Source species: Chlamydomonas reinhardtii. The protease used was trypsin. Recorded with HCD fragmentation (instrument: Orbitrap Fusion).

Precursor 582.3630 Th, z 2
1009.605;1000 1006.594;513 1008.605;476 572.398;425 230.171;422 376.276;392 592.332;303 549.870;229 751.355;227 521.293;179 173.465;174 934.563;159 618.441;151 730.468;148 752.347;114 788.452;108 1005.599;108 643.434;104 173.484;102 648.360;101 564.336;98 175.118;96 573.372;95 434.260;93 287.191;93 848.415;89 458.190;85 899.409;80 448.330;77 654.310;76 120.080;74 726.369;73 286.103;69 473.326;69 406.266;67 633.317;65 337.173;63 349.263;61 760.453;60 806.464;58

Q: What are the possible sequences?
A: [+229.1629]-GFSAPVK[+229.1629] (confidence 98%)

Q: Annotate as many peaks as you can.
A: 572.398 [y3] | 230.171 [whole tag] | 376.276 [y1] | 592.332 [b4] | 521.293 [b3] | 730.468 [y5] | 788.452 [b6] | 643.434 [y4] | 564.336 [a4] | 434.260 [b2] | 287.191 [b1] | 120.080 [immonium F] | 406.266 [a2] | 760.453 [a6]

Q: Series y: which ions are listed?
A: y1, y3, y4 and y5.

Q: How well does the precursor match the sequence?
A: The theoretical m/z is 582.3631, which gives an error of -0.1 ppm.

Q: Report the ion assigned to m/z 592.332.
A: m/z 592.332: b4, the first 4 residues (GFSA), charge 1+.